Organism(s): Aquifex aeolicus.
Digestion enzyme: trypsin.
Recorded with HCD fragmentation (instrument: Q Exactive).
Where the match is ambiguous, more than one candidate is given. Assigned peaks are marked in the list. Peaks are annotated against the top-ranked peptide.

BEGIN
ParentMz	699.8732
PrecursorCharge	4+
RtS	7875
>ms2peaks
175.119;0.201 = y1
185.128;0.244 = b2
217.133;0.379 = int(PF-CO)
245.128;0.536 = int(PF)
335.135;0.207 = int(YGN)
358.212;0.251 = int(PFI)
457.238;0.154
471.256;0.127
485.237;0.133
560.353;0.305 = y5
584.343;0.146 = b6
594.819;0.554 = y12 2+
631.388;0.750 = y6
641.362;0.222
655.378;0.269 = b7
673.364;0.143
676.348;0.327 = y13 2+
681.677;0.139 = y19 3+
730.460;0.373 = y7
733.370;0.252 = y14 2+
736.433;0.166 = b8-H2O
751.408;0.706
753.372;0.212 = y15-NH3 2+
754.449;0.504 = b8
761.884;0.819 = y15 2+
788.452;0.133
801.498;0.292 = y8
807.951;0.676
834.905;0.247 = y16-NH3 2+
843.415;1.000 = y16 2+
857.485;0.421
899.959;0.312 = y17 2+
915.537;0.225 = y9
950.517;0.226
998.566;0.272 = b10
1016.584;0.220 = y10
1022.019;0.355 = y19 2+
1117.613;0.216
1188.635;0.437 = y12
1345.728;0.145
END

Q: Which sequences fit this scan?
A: LALSQAAVPFIYGNYGDTNAVASGLKR [99%]

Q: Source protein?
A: Ferredoxin oxidoreductase beta subunit (forB2, O67230), residues 84 to 110.

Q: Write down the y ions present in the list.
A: y1, y5, y6, y7, y8, y9, y10, y12, y13, y14, y15, y16, y17 and y19.